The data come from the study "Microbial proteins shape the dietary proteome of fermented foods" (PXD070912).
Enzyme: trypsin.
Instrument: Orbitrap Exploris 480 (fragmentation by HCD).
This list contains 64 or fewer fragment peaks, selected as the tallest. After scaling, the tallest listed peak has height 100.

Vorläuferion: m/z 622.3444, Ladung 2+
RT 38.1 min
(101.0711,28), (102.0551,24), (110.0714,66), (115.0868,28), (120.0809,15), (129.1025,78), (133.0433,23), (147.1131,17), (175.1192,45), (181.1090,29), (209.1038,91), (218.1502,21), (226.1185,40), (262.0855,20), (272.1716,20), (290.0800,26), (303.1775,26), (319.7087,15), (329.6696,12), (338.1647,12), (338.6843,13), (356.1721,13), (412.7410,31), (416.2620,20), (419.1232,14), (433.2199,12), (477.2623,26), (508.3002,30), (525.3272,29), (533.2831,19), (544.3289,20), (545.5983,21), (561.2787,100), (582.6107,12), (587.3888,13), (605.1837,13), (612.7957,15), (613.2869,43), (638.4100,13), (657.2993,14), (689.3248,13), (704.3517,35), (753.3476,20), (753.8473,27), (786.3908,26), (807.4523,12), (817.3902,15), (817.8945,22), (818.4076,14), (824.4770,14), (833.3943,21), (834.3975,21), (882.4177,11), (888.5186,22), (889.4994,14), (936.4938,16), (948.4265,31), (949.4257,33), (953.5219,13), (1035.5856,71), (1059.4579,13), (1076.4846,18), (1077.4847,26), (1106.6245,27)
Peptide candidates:
#1 HAFSVDKQIAK - 99%
Formula: C56H90N16O16
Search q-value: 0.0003
Observed mass: 1242.674 Da
Termini: one end was not made by the enzyme
Interpreted peaks:
(101.0711,28) (imm Q), (102.0551,24) (none), (110.0714,66) (imm H), (115.0868,28) (none), (120.0809,15) (imm F), (129.1025,78) (y_1-18), (133.0433,23) (none), (147.1131,17) (y_1), (175.1192,45) (none), (181.1090,29) (a_2), (209.1038,91) (b_2), (218.1502,21) (y_2), (226.1185,40) (none), (262.0855,20) (none), (272.1716,20) (none), (290.0800,26) (none), (303.1775,26) (none), (319.7087,15) (none), (329.6696,12) (none), (338.1647,12) (b_3-18), (338.6843,13) (none), (356.1721,13) (b_3), (412.7410,31) (none), (416.2620,20) (none), (419.1232,14) (none), (433.2199,12) (none), (477.2623,26) (none), (508.3002,30) (none), (525.3272,29) (none), (533.2831,19) (none), (544.3289,20) (none), (545.5983,21) (none), (561.2787,100) (none), (582.6107,12) (none), (587.3888,13) (y_5), (605.1837,13) (none), (612.7957,15) (none), (613.2869,43) (none), (638.4100,13) (none), (657.2993,14) (b_6), (689.3248,13) (none), (704.3517,35) (none), (753.3476,20) (none), (753.8473,27) (none), (786.3908,26) (none), (807.4523,12) (none), (817.3902,15) (none), (817.8945,22) (none), (818.4076,14) (none), (824.4770,14) (none), (833.3943,21) (none), (834.3975,21) (none), (882.4177,11) (none), (888.5186,22) (y_8), (889.4994,14) (none), (936.4938,16) (none), (948.4265,31) (none), (949.4257,33) (none), (953.5219,13) (none), (1035.5856,71) (y_9), (1059.4579,13) (none), (1076.4846,18) (none), (1077.4847,26) (none), (1106.6245,27) (y_10)